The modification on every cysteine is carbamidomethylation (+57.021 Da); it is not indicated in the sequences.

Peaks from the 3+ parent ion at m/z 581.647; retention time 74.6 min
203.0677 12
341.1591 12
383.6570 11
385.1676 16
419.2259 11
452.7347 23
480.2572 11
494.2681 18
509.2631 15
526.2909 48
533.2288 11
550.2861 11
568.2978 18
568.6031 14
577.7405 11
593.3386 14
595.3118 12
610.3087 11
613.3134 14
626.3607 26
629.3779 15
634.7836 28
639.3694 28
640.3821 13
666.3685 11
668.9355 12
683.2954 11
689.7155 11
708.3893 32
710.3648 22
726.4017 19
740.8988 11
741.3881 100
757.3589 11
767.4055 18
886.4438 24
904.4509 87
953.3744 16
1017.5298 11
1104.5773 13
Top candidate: PLISDLSLYDIQHTK, 99%
Intensity explained: 58%
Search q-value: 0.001
Peptide ends: one end was not made by the enzyme
Order not shown by the fragments: P1-I3, S4-D5, I11-K15
Assignments: y5 = 626.36, y6 = 741.39, y7 = 904.45, y7²⁺ = 452.73, y8 = 1017.53, y8²⁺ = 509.26, y9 = 1104.58, y12²⁺ = 710.36, b5 = 526.29, b6 = 639.37, b7 = 726.40, y7-H2O = 886.44, b7-H2O = 708.39, int SD = 203.07, int IQHT = 480.26

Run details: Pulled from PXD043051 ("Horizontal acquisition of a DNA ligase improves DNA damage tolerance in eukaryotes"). The sample was taken from Adineta vaga. Conditions of this sample: material: whole animal soluble protein extract. Protease used: trypsin. Source instrument: timsTOF Pro.